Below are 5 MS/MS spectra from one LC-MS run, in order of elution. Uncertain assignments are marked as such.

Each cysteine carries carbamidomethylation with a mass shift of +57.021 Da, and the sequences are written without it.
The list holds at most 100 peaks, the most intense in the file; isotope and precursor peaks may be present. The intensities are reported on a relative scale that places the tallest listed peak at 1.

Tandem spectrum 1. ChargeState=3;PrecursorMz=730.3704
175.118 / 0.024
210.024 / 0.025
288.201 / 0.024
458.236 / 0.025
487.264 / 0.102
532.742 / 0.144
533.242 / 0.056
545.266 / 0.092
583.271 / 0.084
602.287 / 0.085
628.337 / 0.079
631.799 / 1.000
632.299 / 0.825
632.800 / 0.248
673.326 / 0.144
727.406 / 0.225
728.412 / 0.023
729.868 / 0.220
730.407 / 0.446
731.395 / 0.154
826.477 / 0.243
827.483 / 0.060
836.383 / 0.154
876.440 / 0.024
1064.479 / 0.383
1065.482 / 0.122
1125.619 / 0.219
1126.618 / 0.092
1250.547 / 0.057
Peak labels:
175.118 → y1 +R
487.264 → y5
602.287 → y6 +N(+0.98)
673.326 → y7 +A
836.383 → y8 +Y
1064.479 → y10 +PM
532.742 → y10^2+
1250.547 → y12 +GE
628.337 → b6
727.406 → b7 +V
826.477 → b8 +V
1125.619 → b11 +IGE
533.242 → y10^2+ iso1
728.412 → b7 iso1
827.483 → b8 iso1
1065.482 → y10 iso1
1126.618 → b11 iso1
First choice: RAGTIEVVIGEPMYAN(+0.98)GTGPR [high, 98%]
Modified residues: deamidation on N16
Formula: C94H153N27O31S
Calculated mass: 2188.0947 Da

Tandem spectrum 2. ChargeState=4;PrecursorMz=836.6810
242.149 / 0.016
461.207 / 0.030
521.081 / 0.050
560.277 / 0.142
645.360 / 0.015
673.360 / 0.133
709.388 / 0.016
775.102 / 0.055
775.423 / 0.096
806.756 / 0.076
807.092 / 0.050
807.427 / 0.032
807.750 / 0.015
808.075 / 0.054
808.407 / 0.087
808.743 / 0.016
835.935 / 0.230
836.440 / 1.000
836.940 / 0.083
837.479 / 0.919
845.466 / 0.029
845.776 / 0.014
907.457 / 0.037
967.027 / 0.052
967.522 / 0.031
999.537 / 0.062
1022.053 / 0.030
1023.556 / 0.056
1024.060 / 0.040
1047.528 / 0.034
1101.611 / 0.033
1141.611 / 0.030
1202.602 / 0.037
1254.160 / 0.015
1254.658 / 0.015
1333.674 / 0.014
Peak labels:
461.207 → y4
560.277 → y5 +V
673.360 → y6 +I
907.457 → y8 +AY
967.027 → b18^2+
1023.556 → b19^2+ +I
1254.160 → b23^2+
999.537 → b27^3+
967.522 → b18^2+ iso1
1024.060 → b19^2+ iso1
1254.658 → b23^2+ iso1
First choice: AKGIGVLITDHNVRETLDICETAYIVNDGR isolated at M+1 [fairly high, 90%]
Modified residues: only the fixed ones
Formula: C143H236N42O48S
Calculated mass: 3341.7038 Da

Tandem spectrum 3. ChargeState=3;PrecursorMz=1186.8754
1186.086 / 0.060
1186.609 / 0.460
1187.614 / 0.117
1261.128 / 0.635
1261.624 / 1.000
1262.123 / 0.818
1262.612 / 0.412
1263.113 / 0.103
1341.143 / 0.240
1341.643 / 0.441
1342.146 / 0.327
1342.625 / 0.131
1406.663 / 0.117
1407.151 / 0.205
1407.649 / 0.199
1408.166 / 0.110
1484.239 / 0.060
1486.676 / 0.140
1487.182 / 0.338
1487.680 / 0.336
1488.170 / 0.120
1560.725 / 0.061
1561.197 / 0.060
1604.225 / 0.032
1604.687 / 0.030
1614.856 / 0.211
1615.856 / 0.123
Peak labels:
1261.128 → y25^2+
1341.143 → y26^2+ +C
1406.663 → y27^2+ +M
1486.676 → y28^2+ +C
1261.624 → y25^2+ iso1
1262.123 → y25^2+ iso2
1341.643 → y26^2+ iso1
1342.146 → y26^2+ iso2
1487.182 → y28^2+ iso1
1487.680 → y28^2+ iso2
1488.170 → y28^2+ iso3
First choice: SVYSFCMCPGGTVVAATSEPGRVVTNGMSQYSR isolated at M+3 [low, 60%]

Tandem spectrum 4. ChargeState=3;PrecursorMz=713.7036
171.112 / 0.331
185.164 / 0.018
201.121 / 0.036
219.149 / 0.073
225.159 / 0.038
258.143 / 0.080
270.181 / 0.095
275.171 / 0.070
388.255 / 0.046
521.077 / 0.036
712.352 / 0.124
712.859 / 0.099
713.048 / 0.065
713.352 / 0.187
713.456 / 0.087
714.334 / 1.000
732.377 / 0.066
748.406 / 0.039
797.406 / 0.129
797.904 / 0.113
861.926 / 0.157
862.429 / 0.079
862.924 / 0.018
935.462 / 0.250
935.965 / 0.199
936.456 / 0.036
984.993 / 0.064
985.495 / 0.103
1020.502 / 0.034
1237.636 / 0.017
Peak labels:
275.171 → y2 +QK
388.255 → y3 +I
1237.636 → y11
797.406 → y15^2+
861.926 → y16^2+ +E
935.462 → y17^2+ +F
984.993 → y18^2+ +V
1020.502 → y19^2+ +A
171.112 → b2 +VA
270.181 → b3 +V
258.143 → y2-17
201.121 → SI internal
797.904 → y15^2+ iso1
862.429 → y16^2+ iso1
862.924 → y16^2+ iso2
935.965 → y17^2+ iso1
985.495 → y18^2+ iso1
First choice: VAVFEGLN(+0.98)AGDKDFSSIIQK [fairly high, 85%]
Modified residues: deamidation on N8
Formula: C96H151N23O32
Calculated mass: 2138.0896 Da

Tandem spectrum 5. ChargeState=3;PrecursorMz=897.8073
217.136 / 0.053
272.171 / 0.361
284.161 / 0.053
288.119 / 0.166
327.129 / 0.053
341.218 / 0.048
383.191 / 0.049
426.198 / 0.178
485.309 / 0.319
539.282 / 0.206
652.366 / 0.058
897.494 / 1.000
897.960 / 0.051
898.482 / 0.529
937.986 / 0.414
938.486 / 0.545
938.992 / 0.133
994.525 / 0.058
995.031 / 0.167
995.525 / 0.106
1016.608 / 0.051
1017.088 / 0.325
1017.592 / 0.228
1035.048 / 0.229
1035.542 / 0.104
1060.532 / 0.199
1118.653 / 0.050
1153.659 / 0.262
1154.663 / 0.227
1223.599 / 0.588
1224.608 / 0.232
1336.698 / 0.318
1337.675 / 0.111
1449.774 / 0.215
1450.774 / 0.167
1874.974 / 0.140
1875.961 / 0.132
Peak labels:
1060.532 → y9
1223.599 → y10 +Y
1336.698 → y11 +I
1449.774 → y12 +L
1874.974 → y16
937.986 → y16^2+
994.525 → y17^2+ +L
284.161 → b3-18
288.119 → GET internal
327.129 → PDN internal
426.198 → PDNV internal
539.282 → PDNVL internal
652.366 → PDNVLI internal
938.486 → y16^2+ iso1
938.992 → y16^2+ iso2
995.031 → y17^2+ iso1
995.525 → y17^2+ iso2
1224.608 → y10 iso1
1450.774 → y12 iso1
1875.961 → y16 iso1
First choice: STIGETLLPDNVLIYYSGHNEIIK isolated at M+2 [fairly high, 90%]
Modified residues: none
Formula: C122H193N29O39
Calculated mass: 2688.4010 Da

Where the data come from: The sample was obtained from Pseudomonas putida KT2440. Sample details: strain: PaW85 (KT2440 isogenic); material: whole cells; genotype: truA deletion; medium: M9 glucose + casamino acids; time: mid-log phase. Proteins were digested with trypsin. Run on LTQ Orbitrap XL.